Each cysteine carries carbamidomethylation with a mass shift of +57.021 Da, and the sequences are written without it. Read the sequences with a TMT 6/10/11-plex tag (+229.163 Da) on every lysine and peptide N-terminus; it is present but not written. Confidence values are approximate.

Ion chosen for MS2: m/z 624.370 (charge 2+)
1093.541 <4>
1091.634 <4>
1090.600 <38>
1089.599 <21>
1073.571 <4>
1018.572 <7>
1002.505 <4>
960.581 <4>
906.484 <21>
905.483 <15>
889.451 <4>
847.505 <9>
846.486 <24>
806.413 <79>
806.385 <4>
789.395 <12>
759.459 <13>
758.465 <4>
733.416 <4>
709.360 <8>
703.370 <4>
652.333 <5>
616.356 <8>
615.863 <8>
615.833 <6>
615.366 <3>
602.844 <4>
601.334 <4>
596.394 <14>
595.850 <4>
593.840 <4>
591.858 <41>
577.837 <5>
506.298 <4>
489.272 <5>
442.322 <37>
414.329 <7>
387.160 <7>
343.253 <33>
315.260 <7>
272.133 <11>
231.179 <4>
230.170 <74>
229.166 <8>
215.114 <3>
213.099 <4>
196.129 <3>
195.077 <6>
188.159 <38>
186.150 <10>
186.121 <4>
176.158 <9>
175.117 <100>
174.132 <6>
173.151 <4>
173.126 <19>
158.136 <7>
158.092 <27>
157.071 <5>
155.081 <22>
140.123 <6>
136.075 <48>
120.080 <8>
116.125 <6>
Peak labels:
ion	m/z
y1+	175.117
y4+	489.272
y5+	652.333
y6+	709.360
y7+	806.413
y8+	905.483
b1+	343.253
b2+	442.322
b4+	596.394
b5+	759.459
b6+	846.486
y1-NH3+	158.092
y2-NH3+	272.133
y7-NH3+	789.395
a1+	315.260
a2+	414.329
precursor-H2O++	615.366
precursor-NH3++	615.863
PG internal	155.081
Y immonium	136.075
intact tag	230.170
Candidate: LVPGYSLNR (confidence 99%)
Mods: only the fixed ones
Chemical formula: C54[13C]4H95N14[15N]O15
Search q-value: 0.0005
Residues whose order the peaks leave open: L7-N8

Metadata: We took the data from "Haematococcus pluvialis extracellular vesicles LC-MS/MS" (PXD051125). Sample details: organism: Haematococcus pluvialis; material: extracellular vesicles from culture medium; treatment: high light (350 µmol/m2/s) and sodium acetate (45 mM) stress; extract: exosome protein extraction kit, tryptic peptides; method: TMT labelling, HPLC fractionation, LC-MS/MS. Proteins were proteolysed with trypsin.